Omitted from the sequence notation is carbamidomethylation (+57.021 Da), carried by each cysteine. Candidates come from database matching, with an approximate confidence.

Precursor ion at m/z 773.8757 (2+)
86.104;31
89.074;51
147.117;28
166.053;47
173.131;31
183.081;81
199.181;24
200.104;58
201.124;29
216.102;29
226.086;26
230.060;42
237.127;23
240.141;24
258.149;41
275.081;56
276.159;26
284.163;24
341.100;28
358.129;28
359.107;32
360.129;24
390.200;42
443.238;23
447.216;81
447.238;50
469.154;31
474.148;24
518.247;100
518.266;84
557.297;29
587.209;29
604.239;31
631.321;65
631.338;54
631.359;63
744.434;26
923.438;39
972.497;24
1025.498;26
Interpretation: AQCNTDLIIAGNEK (very high)
Modifications: only the fixed ones | Formula: C63H107N19O24S | Calculated monoisotopic mass: 1545.7457 Da | Error: -5.7 ppm | Bonds covered: 8 of 13 | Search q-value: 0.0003 | Protein's organism: Helicobacter pylori | Order taken from the database: A1-Q2, N4-L7, E13-K14
Annotated peaks:
y2 276.159
y3 390.200
y4 447.216
y5 518.266
y6 631.338
y7 744.434
b2 200.104
b3 360.129
y2-H2O 258.149
b2-NH3 183.081

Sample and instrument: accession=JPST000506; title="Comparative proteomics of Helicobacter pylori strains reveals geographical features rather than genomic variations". Recorded for this sample: organism: Helicobacter pylori. Proteolysis: trypsin.